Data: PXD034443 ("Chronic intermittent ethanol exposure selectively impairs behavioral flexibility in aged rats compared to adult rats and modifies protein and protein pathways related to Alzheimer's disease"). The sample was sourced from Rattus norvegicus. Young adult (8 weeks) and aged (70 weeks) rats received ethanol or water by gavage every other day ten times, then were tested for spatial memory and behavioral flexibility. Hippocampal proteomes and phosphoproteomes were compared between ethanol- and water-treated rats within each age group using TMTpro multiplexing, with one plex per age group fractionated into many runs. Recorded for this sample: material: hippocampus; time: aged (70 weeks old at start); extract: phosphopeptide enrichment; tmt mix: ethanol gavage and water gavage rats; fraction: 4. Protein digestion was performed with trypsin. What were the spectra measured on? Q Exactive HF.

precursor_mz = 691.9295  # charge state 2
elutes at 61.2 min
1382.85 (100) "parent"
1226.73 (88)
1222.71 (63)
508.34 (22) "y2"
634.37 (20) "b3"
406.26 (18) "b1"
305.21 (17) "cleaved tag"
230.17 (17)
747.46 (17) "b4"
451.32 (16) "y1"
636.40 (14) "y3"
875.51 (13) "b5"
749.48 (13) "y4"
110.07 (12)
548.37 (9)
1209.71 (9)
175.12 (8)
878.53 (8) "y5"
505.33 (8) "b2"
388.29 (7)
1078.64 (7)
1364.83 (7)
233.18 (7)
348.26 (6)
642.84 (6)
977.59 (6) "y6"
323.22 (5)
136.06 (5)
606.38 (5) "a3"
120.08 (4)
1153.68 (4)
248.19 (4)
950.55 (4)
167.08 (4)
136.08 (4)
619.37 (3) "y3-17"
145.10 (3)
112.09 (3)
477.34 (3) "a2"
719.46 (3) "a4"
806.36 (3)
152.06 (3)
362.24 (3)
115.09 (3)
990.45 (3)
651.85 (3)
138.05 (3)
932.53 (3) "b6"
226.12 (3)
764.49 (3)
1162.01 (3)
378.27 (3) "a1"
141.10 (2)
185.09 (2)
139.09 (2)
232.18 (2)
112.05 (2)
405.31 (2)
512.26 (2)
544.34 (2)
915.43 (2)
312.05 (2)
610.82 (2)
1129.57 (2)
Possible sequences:
1. [TMTpro]-TVELQGK[TMTpro]: 99%
Monoisotopic mass: 1381.8426 Da; Intensity explained: 46%; Bonds covered: 6 of 6; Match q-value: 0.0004; Organism: Rattus norvegicus; Neutral mass: 1381.844 Da